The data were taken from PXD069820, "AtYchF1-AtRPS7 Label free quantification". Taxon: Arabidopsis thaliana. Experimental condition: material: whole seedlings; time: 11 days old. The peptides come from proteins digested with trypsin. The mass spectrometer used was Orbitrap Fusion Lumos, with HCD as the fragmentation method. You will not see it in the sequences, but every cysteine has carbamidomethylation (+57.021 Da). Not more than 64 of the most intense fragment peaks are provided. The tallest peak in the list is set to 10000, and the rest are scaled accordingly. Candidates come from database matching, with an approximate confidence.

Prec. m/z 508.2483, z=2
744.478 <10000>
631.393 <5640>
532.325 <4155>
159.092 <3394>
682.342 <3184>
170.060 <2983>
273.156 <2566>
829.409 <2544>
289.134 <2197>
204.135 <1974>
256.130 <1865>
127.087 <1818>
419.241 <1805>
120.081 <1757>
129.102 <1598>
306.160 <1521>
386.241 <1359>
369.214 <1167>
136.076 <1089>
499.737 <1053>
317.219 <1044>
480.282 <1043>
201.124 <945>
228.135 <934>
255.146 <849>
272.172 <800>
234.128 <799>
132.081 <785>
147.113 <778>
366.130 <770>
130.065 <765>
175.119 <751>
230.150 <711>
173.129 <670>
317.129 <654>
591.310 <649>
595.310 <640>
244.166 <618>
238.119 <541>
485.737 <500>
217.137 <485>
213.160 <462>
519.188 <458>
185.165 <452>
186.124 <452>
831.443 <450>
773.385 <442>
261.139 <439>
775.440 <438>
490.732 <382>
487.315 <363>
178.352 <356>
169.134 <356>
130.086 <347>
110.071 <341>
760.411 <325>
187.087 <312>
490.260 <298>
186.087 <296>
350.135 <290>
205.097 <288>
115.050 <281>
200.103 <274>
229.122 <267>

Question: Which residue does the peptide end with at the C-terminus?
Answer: The residue is lysine (K).

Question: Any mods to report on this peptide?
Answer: Modifications to report: none.

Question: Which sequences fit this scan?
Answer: WFSDYLGK
Posterior probability: 0.99

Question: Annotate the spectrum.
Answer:
147.113	y1
204.135	y2
317.219	y3
480.282	y4
595.310	y5
682.342	y6
829.409	y7
129.102	y1-18
130.086	y1-17
186.124	y2-18
306.160	a2
499.737	p-17(2+)
350.135	int(FSD)
366.130	int(SDY)
120.081	F immonium
136.076	Y immonium
159.092	W immonium